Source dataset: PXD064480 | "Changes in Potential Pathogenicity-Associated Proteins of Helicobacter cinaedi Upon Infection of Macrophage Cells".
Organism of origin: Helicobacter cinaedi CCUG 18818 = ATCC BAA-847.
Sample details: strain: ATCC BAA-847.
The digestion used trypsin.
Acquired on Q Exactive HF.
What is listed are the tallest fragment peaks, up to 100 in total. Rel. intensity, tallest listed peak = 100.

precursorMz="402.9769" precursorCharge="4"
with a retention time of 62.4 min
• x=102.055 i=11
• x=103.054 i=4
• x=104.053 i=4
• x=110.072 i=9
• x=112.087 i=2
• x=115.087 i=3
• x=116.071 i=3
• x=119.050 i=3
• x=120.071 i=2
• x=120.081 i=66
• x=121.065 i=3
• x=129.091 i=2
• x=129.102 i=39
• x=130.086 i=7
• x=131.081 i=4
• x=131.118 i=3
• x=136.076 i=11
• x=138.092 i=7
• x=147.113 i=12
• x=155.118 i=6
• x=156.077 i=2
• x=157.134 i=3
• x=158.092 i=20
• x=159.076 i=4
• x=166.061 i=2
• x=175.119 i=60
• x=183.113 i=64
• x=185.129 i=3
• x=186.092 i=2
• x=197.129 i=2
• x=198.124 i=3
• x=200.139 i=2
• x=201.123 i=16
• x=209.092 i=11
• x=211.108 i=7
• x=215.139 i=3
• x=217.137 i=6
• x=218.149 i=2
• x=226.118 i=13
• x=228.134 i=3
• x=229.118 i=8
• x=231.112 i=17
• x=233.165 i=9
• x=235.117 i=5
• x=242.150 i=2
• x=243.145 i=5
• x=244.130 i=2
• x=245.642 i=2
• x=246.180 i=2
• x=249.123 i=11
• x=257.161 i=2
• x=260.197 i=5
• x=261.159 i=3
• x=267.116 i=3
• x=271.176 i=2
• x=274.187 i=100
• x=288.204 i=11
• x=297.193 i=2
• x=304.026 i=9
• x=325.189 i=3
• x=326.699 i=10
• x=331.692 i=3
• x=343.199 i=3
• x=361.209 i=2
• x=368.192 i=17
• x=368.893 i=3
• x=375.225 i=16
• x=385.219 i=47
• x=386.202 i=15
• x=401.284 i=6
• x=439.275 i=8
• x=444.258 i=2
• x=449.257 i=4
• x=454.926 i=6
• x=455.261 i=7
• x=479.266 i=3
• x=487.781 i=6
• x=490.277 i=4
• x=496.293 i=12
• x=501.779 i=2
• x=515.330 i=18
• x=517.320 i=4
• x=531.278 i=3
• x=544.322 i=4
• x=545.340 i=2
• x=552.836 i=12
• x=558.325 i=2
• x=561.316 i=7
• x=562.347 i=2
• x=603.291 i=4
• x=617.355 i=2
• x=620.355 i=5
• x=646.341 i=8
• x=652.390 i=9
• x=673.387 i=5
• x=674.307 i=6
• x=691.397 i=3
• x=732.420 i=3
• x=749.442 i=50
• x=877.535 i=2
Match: EVEFLNKPHNIIR, almost certain, 99%
Chemical formula: C73H117N21O20
Monoisotopic mass: 1607.8784 Da
Mass error: +0.1 ppm
Matched intensity: 39%
Backbone bonds with an ion: 10 of 12
Protein match: Methyl-accepting chemotaxis protein (HCBAA847_1207, A0AAI8QGA0)
Protein's organism: Helicobacter cinaedi
Observed mass: 1607.878 Da
Order not fixed by the main ion series: E1-V2, E3-F4
Identified fragments:
175.119 y1
288.204 y2
401.284 y3
515.330 y4
652.390 y5
326.699 y5^2
749.442 y6
375.225 y6^2
877.535 y7
439.275 y7^2
496.293 y8^2
552.836 y9^2
368.893 y9^3
229.118 b2
158.092 y1-17
271.176 y2-17
732.420 y6-17
487.781 y8-17^2
544.322 y9-17^2
211.108 b2-18
102.055 a1
201.123 a2
110.072 Imm-H
112.087 Imm-R-17
120.081 Imm-F